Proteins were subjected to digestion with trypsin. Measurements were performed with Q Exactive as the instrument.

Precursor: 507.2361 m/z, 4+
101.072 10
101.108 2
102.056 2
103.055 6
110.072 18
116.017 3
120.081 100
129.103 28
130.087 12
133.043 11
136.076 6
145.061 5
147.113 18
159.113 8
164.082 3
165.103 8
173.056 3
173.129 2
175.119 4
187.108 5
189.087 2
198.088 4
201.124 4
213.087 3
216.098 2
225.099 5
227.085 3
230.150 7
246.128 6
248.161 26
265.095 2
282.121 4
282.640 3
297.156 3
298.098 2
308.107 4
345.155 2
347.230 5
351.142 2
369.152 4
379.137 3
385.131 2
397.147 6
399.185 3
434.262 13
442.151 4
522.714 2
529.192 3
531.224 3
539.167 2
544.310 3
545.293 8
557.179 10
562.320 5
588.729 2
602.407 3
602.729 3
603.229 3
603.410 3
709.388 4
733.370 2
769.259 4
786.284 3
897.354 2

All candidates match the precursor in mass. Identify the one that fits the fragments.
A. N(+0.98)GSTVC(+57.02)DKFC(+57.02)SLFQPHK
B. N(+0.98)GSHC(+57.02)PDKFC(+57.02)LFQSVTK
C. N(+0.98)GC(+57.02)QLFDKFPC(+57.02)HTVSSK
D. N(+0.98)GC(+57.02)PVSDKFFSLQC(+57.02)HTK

Answer: B
b and y ion matches: 2 for A, 14 for B, 2 for C and 3 for D.

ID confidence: 99%
Fragment annotation:
101.07  Q immonium
101.11  K immonium
110.07  H immonium
120.08  F immonium
129.10  y1-H2O
130.09  y1-NH3
133.04  C(cam) immonium
145.06  a2
147.11  y1
159.11  internal SV-CO
173.06  b2
173.13  internal VT-CO
187.11  internal SV
198.09  internal QS-H2O
201.12  internal VT
213.09  internal PD
216.10  internal QS
225.10  internal SH
230.15  y2-H2O
248.16  y2
282.12  internal GSH
298.10  internal HC(+57.02)
308.11  internal FC(+57.02)
347.23  y3
369.15  a4
379.14  b4-H2O
385.13  b7²⁺
397.15  b4
434.26  y4
442.15  internal GSHC(+57.02)
522.71  b9²⁺
539.17  b5-H2O
544.31  y5-H2O
545.29  y5-NH3
557.18  b5
562.32  y5
602.73  b10²⁺
603.23  b10²⁺ M+1
709.39  y6
769.26  b7
897.35  b8